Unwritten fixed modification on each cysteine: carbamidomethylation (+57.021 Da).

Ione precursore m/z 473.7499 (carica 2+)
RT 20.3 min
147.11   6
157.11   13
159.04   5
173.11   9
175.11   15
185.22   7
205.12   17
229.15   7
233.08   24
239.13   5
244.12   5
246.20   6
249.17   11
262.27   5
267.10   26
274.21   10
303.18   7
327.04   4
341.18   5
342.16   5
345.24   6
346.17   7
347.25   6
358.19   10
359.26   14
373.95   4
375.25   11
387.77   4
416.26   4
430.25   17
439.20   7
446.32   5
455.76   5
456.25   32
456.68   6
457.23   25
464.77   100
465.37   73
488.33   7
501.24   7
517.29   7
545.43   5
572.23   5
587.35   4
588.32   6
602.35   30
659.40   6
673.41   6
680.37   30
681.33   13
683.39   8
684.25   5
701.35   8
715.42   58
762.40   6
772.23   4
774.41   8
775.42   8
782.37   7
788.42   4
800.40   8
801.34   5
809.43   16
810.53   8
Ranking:
#1 HEYAVTVK | secure
Explained intensity: 39%; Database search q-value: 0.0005; Species: Prymnesium parvum; Residues whose order the peaks leave open: none
Peak annotations: 147.11 y1; 229.15 y2-NH3; 239.13 a2; 246.20 y2; 249.17 b2-H2O; 267.10 b2; 347.25 y3; 430.25 b3; 446.32 y4; 464.77 precursor-H2O++; 501.24 b4; 517.29 y5; 572.23 a5; 680.37 y6; 681.33 y6 isotope; 683.39 b6-H2O; 684.25 b6-H2O isotope; 701.35 b6; 782.37 b7-H2O; 800.40 b7; 801.34 b7 isotope; 809.43 y7; 810.53 y7 isotope

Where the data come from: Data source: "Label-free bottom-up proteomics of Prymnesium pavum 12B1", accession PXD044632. Sampled organism(s): Prymnesium parvum. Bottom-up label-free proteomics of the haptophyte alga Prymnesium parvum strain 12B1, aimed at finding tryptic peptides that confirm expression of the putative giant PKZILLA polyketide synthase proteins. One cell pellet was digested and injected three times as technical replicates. Digested with trypsin. The measurements used Orbitrap Fusion as the mass spectrometer and CID for fragmentation. Expect fragment mass errors of up to 0.5 m/z.